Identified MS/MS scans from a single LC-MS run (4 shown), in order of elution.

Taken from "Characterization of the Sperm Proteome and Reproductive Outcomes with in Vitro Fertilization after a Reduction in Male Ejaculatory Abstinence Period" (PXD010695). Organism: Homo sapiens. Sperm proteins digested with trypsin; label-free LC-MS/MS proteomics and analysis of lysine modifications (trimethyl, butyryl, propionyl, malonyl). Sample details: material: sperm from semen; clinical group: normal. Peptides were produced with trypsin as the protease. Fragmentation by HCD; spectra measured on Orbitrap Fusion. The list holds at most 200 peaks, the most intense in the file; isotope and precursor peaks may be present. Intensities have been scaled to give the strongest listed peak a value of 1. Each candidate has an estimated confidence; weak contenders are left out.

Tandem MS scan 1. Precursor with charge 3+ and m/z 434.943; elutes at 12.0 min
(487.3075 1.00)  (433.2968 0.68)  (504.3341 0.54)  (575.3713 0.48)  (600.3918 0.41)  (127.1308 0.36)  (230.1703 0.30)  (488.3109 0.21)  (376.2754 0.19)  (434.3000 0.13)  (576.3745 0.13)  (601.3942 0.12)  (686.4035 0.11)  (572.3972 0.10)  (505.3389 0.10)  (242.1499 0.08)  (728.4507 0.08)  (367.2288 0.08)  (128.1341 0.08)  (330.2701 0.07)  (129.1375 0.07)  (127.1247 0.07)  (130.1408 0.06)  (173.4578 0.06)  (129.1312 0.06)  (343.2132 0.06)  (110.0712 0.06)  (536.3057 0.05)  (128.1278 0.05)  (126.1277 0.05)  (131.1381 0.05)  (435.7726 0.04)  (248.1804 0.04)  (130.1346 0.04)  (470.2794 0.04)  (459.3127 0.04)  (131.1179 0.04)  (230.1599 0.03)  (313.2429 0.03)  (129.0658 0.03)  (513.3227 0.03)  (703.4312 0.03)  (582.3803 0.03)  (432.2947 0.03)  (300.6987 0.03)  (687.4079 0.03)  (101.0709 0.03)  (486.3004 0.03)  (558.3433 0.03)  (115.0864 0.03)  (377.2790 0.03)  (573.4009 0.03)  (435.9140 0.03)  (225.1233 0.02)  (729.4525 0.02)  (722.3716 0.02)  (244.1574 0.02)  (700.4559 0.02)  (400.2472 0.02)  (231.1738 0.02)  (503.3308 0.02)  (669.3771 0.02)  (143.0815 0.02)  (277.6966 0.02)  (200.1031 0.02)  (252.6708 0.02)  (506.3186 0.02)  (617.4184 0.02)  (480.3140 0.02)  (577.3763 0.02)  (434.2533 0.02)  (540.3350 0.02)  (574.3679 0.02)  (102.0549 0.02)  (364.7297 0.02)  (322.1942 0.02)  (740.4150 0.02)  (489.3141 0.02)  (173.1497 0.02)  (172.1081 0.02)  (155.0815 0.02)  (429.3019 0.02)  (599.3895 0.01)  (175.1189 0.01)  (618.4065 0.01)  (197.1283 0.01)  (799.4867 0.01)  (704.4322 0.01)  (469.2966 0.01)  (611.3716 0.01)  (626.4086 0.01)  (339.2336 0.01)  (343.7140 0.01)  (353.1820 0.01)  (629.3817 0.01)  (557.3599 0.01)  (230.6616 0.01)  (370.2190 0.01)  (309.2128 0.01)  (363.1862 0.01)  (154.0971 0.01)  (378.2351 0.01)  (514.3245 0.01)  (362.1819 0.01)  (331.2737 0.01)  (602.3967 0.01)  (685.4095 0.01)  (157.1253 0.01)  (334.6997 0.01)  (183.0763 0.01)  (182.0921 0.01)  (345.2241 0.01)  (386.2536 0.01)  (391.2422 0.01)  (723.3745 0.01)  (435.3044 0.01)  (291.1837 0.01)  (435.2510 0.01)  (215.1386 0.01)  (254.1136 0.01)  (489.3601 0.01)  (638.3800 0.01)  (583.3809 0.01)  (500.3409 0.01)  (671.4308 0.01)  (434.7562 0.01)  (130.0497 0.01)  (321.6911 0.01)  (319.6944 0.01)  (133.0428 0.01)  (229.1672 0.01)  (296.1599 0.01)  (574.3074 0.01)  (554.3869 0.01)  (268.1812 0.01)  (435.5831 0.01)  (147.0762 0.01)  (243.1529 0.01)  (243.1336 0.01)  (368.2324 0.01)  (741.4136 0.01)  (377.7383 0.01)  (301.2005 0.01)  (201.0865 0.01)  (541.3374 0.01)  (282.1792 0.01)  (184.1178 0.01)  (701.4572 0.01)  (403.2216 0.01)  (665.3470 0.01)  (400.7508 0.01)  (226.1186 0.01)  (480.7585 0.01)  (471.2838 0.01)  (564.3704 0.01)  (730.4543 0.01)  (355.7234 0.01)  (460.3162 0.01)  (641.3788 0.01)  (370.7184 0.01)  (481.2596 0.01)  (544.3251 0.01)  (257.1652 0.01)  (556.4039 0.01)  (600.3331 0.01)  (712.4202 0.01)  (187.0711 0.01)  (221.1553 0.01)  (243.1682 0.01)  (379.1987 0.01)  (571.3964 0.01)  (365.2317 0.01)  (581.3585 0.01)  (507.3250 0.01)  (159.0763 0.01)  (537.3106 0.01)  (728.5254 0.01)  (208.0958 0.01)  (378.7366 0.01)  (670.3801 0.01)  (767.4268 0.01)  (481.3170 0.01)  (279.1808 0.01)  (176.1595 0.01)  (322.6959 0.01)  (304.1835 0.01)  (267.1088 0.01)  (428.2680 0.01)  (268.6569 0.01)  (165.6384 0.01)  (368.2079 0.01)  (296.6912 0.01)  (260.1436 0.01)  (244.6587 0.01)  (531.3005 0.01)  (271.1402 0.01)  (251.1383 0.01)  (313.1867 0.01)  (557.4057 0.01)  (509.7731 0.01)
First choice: K[TMT6plex]ELQAAGK[TMT6plex]
Estimated probability: 0.85
Molecular formula: C52[13C]8H105N13[15N]2O16
Backbone bonds with an ion: 6 of 7
Explained peaks:
487.3075	b2
433.2968	y2
504.3341	y3
575.3713	y4
600.3918	b3
127.1308	tag reporter
230.1703	cleaved tag
488.3109	b2 isotope
376.2754	y1
434.3000	y2 isotope
576.3745	y4 isotope
601.3942	b3 isotope
686.4035	y5-NH3
572.3972	a3
505.3389	y3 isotope
242.1499	int LQ
728.4507	b4
128.1341	tag reporter
330.2701	a1
129.1375	tag reporter
127.1247	tag reporter
130.1408	tag reporter
129.1312	tag reporter
128.1278	tag reporter
126.1277	tag reporter
131.1381	tag reporter
130.1346	tag reporter
470.2794	b2-NH3
459.3127	a2
129.0658	int AG
703.4312	y5
582.3803	b3-H2O
300.6987	b3++
687.4079	y5-NH3 isotope
101.0709	Q immonium
558.3433	y4-NH3
115.0864	int AA-CO
377.2790	y1 isotope
573.4009	a3 isotope
225.1233	int EL-H2O
729.4525	b4 isotope
244.1574	b2++
700.4559	a4
400.2472	b5++
231.1738	cleaved tag isotope
143.0815	int AA
200.1031	int QA
252.6708	y3++
577.3763	y4 2nd isotope
102.0549	E immonium
364.7297	b4++
489.3141	b2 2nd isotope
172.1081	int QA-CO
799.4867	b5
704.4322	y5 isotope
469.2966	b2-H2O
557.3599	y4-H2O
331.2737	a1 isotope
602.3967	b3 2nd isotope
391.2422	b5-H2O++
435.3044	y2 2nd isotope
215.1386	int EL-CO
583.3809	b3-H2O isotope
243.1529	int LQ isotope
243.1336	int EL
301.2005	b3++ isotope
701.4572	a4 isotope
400.7508	b5++ isotope
471.2838	b2-NH3 isotope
730.4543	b4 2nd isotope
355.7234	b4-H2O++
460.3162	a2 isotope
365.2317	b4++ isotope
244.6587	b2++ isotope
271.1402	int QAA
313.1867	int LQA

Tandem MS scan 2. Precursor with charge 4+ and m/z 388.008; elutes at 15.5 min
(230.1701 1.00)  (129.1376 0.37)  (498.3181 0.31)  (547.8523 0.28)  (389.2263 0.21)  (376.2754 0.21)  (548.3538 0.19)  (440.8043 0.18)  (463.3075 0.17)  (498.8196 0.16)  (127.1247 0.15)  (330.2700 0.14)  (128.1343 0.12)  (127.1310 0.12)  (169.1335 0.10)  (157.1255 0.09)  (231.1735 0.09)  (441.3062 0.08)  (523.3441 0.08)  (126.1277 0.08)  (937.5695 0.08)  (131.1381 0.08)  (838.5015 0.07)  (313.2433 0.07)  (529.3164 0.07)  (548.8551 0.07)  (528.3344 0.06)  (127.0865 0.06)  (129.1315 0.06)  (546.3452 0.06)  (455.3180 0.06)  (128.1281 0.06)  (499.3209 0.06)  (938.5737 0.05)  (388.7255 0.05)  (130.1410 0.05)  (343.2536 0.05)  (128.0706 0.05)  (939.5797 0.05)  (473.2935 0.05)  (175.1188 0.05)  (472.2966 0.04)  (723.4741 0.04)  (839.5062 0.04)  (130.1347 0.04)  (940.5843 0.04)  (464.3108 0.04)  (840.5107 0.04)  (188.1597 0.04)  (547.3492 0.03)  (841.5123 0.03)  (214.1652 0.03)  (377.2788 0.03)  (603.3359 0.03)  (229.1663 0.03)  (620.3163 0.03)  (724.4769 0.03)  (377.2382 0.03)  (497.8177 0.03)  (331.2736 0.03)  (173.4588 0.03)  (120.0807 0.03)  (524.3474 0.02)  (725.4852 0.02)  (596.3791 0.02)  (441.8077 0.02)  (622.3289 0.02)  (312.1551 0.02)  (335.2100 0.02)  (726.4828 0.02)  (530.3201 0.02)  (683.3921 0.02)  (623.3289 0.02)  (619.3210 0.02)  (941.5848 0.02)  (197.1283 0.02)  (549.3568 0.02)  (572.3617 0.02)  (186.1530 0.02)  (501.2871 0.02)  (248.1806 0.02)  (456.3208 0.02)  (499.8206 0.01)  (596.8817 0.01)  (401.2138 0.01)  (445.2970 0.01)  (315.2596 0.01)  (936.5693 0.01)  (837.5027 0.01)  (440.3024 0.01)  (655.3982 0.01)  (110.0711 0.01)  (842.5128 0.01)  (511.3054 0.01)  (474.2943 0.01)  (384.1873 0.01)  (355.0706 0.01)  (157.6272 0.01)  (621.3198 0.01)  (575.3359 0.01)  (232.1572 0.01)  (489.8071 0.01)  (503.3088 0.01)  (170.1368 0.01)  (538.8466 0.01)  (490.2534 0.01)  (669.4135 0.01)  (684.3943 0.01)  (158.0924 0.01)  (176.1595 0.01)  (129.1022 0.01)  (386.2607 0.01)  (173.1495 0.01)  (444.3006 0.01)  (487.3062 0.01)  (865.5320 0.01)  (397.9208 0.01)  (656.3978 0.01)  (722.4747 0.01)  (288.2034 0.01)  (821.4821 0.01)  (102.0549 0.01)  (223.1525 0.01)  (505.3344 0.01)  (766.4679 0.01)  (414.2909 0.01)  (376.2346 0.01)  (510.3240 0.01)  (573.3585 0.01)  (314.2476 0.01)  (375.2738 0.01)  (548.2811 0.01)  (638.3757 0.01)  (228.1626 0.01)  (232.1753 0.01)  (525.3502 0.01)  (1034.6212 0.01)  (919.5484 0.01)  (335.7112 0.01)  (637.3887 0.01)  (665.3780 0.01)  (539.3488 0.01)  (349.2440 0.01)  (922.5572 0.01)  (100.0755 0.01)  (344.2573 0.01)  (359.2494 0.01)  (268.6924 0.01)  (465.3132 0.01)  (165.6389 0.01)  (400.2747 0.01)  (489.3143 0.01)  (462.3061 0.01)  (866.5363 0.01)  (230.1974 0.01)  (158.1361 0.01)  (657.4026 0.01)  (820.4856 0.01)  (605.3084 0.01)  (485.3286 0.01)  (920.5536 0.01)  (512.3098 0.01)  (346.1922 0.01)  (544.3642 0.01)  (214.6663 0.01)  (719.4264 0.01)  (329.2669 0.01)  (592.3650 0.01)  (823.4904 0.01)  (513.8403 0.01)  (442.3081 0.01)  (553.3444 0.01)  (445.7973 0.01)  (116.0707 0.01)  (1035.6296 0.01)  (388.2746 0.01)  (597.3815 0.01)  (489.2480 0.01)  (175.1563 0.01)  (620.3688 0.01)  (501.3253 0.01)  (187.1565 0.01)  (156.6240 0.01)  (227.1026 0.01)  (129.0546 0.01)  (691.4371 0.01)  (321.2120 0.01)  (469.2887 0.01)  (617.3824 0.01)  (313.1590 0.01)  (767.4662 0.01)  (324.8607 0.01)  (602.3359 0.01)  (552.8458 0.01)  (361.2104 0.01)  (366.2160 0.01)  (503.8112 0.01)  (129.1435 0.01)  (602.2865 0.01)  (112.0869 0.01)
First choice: K[TMT6plex]PVDK[TMT6plex]FK[TMT6plex]
Estimated probability: 0.98
Molecular formula: C65[13C]12H128N13[15N]3O16
Backbone bonds with an ion: 6 of 6
Explained peaks:
230.1701	cleaved tag
129.1376	tag reporter
498.3181	y4++
547.8523	y5++
376.2754	y1
548.3538	y5++ isotope
440.8043	y3++
498.8196	y4++ isotope
127.1247	tag reporter
330.2700	a1
128.1343	tag reporter
127.1310	tag reporter
231.1735	cleaved tag isotope
441.3062	y3++ isotope
523.3441	y2
126.1277	tag reporter
131.1381	tag reporter
548.8551	y5++ 2nd isotope
129.1315	tag reporter
455.3180	b2
128.1281	tag reporter
499.3209	y4++ 2nd isotope
130.1410	tag reporter
130.1347	tag reporter
377.2788	y1 isotope
331.2736	a1 isotope
120.0807	F immonium
524.3474	y2 isotope
596.3791	y6++
441.8077	y3++ 2nd isotope
312.1551	int PVD
335.2100	b4++
549.3568	y5++ 3rd isotope
572.3617	int VDK[TMT6plex]
456.3208	b2 isotope
499.8206	y4++ 3rd isotope
596.8817	y6++ isotope
489.8071	y4-NH3++
538.8466	y5-H2O++
669.4135	b4
397.9208	y6+++
505.3344	y2-H2O
228.1626	b2++
232.1753	cleaved tag 2nd isotope
525.3502	y2 2nd isotope
335.7112	b4++ isotope
539.3488	y5-H2O++ isotope
359.2494	y1-NH3
268.6924	b3-H2O++
489.3143	y4-H2O++
719.4264	int VDK[TMT6plex]F
513.8403	b5++
442.3081	y3++ 3rd isotope
597.3815	y6++ 2nd isotope
313.1590	int PVD isotope
129.1435	tag reporter

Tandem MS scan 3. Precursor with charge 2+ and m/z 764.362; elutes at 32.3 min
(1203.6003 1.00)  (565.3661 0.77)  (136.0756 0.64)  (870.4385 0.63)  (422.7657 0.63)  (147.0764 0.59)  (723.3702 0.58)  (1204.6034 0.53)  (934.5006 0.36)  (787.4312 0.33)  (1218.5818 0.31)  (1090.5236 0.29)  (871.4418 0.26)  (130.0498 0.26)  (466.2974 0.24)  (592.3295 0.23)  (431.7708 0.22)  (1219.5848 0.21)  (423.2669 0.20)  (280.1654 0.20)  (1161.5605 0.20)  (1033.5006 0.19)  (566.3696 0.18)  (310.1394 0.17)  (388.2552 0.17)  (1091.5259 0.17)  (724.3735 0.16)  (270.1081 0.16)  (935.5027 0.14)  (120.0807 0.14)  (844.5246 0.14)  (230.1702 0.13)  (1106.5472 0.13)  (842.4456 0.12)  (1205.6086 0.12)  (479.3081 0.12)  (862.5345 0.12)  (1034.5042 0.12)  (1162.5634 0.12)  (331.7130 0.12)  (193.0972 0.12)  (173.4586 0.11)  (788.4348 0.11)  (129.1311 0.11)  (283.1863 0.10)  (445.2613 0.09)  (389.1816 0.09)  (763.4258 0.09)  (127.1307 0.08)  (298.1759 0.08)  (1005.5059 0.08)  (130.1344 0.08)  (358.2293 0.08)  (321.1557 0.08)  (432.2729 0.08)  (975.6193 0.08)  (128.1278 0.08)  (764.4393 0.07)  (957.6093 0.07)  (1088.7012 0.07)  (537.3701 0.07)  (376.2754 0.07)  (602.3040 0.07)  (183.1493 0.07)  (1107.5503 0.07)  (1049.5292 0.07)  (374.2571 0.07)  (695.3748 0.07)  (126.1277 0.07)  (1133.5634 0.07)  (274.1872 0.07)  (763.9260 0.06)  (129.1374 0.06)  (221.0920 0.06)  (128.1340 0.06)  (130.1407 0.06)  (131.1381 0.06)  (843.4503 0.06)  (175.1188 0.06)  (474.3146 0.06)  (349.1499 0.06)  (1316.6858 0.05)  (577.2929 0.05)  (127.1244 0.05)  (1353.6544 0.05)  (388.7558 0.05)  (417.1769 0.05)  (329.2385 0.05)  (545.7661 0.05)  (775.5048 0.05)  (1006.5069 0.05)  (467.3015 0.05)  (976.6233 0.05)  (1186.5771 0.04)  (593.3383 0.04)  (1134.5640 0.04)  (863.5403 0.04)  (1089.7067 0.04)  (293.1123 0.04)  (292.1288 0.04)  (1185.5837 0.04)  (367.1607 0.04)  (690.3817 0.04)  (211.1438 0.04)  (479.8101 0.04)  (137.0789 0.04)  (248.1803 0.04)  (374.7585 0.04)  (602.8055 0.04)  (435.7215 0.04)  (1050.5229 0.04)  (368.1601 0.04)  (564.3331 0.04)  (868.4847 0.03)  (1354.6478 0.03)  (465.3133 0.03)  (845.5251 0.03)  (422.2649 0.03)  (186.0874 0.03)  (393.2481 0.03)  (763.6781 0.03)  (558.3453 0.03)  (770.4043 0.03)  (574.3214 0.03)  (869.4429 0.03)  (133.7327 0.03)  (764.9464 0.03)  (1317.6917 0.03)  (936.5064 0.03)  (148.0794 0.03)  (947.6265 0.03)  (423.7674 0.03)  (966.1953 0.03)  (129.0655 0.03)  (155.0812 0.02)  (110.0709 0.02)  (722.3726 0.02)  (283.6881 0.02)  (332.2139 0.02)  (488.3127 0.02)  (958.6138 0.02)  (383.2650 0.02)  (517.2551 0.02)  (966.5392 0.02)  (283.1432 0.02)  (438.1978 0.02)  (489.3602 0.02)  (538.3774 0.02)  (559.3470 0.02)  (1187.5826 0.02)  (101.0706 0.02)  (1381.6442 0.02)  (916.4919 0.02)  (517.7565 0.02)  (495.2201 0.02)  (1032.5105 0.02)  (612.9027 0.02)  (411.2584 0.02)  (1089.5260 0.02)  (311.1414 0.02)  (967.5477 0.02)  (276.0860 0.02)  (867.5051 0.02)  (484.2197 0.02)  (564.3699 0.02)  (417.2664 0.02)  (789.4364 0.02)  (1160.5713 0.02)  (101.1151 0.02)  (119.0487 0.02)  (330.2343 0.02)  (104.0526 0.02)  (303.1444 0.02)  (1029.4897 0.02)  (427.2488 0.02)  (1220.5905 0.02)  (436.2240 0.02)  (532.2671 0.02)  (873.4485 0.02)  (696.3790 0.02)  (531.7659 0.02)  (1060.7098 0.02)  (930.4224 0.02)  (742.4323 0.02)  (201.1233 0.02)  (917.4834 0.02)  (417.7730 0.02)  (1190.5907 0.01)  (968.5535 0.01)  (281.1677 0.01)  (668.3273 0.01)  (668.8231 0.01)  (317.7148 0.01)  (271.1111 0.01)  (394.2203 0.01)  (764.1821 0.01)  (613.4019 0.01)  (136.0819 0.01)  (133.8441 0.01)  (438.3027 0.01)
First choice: [TMT6plex]-QSFMFYGAGYQ
Estimated probability: 0.99
Molecular formula: C69[13C]4H99N14[15N]O19S
Backbone bonds with an ion: 10 of 10
Explained peaks:
136.0756	Y immonium
870.4385	b5
147.0764	y1
723.3702	b4
1218.5818	b9
1090.5236	b7
871.4418	b5 isotope
592.3295	b3
1219.5848	b9 isotope
1161.5605	b8
1033.5006	b6
310.1394	y2
1091.5259	b7 isotope
724.3735	b4 isotope
120.0807	F immonium
230.1702	cleaved tag
842.4456	a5
1034.5042	b6 isotope
1162.5634	b8 isotope
129.1311	tag reporter
445.2613	b2
127.1307	tag reporter
1005.5059	a6
130.1344	tag reporter
358.2293	b1
128.1278	tag reporter
695.3748	a4
126.1277	tag reporter
1133.5634	a8
129.1374	tag reporter
128.1340	tag reporter
130.1407	tag reporter
131.1381	tag reporter
843.4503	a5 isotope
349.1499	y3-H2O
127.1244	tag reporter
1353.6544	a10
1006.5069	a6 isotope
593.3383	b3 isotope
1134.5640	a8 isotope
293.1123	y2-NH3
292.1288	y2-H2O
367.1607	y3
137.0789	Y immonium isotope
368.1601	int FYG
564.3331	a3
1354.6478	a10 isotope
186.0874	int GAG
574.3214	b3-H2O
148.0794	y1 isotope
129.0655	y1-H2O
438.1978	y4
101.0706	Q immonium
1381.6442	b10
495.2201	y5
311.1414	y2 isotope
417.2664	a2
330.2343	a1
104.0526	M immonium
427.2488	b2-H2O
1220.5905	b9 2nd isotope
696.3790	a4 isotope
1190.5907	a9

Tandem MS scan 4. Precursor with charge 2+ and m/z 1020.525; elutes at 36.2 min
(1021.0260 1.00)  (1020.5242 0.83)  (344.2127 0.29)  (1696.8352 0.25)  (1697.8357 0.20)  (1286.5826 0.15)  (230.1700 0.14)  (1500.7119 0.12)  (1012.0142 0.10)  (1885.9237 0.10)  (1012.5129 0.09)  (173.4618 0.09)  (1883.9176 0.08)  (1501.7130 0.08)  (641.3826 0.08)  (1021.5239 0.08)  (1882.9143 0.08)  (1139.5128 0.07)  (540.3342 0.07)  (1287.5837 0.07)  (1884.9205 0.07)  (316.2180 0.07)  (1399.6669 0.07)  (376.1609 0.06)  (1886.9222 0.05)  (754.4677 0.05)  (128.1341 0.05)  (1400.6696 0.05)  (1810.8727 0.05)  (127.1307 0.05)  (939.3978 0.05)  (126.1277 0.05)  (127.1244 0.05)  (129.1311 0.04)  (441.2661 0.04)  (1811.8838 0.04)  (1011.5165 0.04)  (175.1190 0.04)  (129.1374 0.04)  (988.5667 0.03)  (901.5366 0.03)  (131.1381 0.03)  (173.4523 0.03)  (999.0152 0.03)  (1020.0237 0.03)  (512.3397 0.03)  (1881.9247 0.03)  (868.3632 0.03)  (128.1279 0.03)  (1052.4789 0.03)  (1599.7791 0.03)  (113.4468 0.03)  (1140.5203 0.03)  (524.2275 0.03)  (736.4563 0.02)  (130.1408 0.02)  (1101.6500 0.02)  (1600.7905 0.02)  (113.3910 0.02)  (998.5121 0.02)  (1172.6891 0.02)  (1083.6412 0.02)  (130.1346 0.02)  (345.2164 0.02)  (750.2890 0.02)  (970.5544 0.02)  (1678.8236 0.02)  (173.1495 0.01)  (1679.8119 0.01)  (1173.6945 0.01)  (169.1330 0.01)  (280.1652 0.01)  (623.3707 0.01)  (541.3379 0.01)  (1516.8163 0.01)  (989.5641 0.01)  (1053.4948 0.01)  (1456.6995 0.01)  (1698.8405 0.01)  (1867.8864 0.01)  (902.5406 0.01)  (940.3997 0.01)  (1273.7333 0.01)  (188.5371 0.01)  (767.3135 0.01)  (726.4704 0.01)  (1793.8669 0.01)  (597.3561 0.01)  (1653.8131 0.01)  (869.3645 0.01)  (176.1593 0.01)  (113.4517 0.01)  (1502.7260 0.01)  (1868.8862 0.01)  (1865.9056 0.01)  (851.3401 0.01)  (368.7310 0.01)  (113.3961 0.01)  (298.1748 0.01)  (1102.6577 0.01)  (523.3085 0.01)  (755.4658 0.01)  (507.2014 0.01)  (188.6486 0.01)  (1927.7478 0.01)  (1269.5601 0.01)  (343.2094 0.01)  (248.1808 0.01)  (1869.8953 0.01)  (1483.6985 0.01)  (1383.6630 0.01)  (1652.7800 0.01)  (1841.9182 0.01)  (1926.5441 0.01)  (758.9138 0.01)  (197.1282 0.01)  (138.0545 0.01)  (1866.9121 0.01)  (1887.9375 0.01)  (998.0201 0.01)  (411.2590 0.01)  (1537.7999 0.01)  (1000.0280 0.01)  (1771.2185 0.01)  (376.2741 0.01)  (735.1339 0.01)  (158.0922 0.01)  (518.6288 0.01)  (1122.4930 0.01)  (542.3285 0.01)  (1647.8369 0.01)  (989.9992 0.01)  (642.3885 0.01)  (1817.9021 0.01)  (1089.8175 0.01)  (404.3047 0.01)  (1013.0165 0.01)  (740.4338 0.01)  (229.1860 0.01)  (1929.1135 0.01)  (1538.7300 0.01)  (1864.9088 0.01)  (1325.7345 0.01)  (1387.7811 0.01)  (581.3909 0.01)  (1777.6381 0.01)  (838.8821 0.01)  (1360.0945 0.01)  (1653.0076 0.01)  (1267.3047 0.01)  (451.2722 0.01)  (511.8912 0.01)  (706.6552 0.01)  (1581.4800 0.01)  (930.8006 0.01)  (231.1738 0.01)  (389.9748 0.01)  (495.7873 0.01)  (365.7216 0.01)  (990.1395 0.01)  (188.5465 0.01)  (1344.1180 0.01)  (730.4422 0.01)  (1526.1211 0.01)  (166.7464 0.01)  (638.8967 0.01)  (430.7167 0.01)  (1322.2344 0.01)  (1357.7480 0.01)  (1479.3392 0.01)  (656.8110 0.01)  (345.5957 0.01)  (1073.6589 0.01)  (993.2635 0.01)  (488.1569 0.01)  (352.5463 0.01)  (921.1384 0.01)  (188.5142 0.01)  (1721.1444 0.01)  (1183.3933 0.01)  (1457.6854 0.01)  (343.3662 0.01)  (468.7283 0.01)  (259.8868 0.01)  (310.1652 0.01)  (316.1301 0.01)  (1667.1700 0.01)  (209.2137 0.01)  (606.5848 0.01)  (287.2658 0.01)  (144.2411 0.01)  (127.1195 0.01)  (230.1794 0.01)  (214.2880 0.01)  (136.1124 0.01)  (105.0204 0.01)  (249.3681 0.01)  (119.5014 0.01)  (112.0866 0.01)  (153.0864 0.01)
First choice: [TMT6plex]-NPVTIFSLATNEMW[Dioxidation]R
Estimated probability: 0.90
Molecular formula: C88[13C]4H143N22[15N]O27S
Backbone bonds with an ion: 13 of 14
Explained peaks:
1021.0260	prec++ isotope
1020.5242	prec++
344.2127	b1
1696.8352	y14
1697.8357	y14 isotope
1286.5826	y10
230.1700	cleaved tag
1500.7119	y12
1012.0142	prec-NH3++
1012.5129	prec-NH3++ isotope
1501.7130	y12 isotope
641.3826	b4
1021.5239	prec++ 2nd isotope
1139.5128	y9
540.3342	b3
1287.5837	y10 isotope
316.2180	a1
1399.6669	y11
376.1609	y2-NH3
754.4677	b5
128.1341	tag reporter
1400.6696	y11 isotope
127.1307	tag reporter
939.3978	y7
126.1277	tag reporter
127.1244	tag reporter
129.1311	tag reporter
441.2661	b2
1011.5165	prec-H2O++
175.1190	y1
129.1374	tag reporter
988.5667	b7
901.5366	b6
131.1381	tag reporter
512.3397	a3
868.3632	y6
128.1279	tag reporter
1052.4789	y8
1599.7791	y13
1140.5203	y9 isotope
524.2275	y3
736.4563	b5-H2O
130.1408	tag reporter
1101.6500	b8
1600.7905	y13 isotope
1172.6891	b9
1083.6412	b8-H2O
130.1346	tag reporter
345.2164	b1 isotope
750.2890	y5-NH3
970.5544	b7-H2O
1678.8236	y14-H2O
1173.6945	b9 isotope
169.1330	int PV-CO
280.1652	int PVT-H2O
623.3707	b4-H2O
541.3379	b3 isotope
1516.8163	b12
989.5641	b7 isotope
1698.8405	y14 2nd isotope
902.5406	b6 isotope
940.3997	y7 isotope
1273.7333	b10
767.3135	y5
726.4704	a5
869.3645	y6 isotope
1502.7260	y12 2nd isotope
851.3401	y6-NH3
298.1748	int PVT
1102.6577	b8 isotope
523.3085	b3-NH3
755.4658	b5 isotope
507.2014	y3-NH3
1269.5601	y10-NH3
1483.6985	y12-NH3
197.1282	int PV
411.2590	int PVTI
158.0922	y1-NH3
1122.4930	y9-NH3
642.3885	b4 isotope
1013.0165	prec-NH3++ 2nd isotope
1387.7811	b11
231.1738	cleaved tag isotope
1073.6589	a8
127.1195	tag reporter
112.0866	R-NH3 immonium